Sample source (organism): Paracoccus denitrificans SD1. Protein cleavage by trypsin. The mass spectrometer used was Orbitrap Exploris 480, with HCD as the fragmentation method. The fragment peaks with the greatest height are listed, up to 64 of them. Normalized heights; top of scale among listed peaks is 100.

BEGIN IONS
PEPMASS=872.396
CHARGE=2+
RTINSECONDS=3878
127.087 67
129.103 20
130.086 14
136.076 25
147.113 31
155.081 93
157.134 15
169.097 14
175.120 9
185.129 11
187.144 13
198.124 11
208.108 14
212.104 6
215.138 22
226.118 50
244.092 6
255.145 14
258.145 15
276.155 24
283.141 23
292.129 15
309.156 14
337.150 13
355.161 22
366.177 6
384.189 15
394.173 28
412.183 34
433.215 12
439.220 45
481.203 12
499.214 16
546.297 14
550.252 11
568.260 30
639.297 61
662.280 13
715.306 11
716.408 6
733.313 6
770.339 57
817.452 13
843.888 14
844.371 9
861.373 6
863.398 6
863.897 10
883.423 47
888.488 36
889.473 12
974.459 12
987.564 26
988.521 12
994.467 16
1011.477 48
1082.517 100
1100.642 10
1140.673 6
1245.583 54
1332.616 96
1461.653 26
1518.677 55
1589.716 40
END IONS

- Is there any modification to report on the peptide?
  Negative.

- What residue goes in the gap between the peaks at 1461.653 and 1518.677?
  With a residue mass of 57.021, glycine (G) matches the gap of 57.024.

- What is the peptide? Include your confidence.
  GPAGESYAQLMAEYEK [very high, 99%]

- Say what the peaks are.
  147.113 -> y1, 276.155 -> y2, 439.220 -> y3, 568.260 -> y4, 639.297 -> y5, 770.339 -> y6, 883.423 -> y7, 1011.477 -> y8, 1082.517 -> y9, 1245.583 -> y10, 1332.616 -> y11, 1461.653 -> y12, 1518.677 -> y13, 1589.716 -> y14, 843.888 -> y15 2+, 155.081 -> b2, 226.118 -> b3, 283.141 -> b4, 412.183 -> b5, 499.214 -> b6, 662.280 -> b7, 733.313 -> b8, 861.373 -> b9, 974.459 -> b10, 129.103 -> y1-H2O, 130.086 -> y1-NH3, 258.145 -> y2-H2O, 550.252 -> y4-H2O, 208.108 -> b3-H2O, 394.173 -> b5-H2O, 481.203 -> b6-H2O, 715.306 -> b8-H2O, 127.087 -> a2, 198.124 -> a3, 255.145 -> a4, 384.189 -> a5, 863.398 -> parent-H2O 2+, 169.097 -> internal PA, 355.161 -> internal PAGE, 136.076 -> Y immonium, 863.897 -> parent-H2O 2+ isotope

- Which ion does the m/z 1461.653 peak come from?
  The peak at m/z 1461.653 is y12: the last 12 residues (ESYAQLMAEYEK), charge 1+.

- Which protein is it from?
  Capsule polysaccharide export protein-like protein (Pden_2126, A1B3X4), residues 558 to 573 (not unique: other genes encoding it, 1).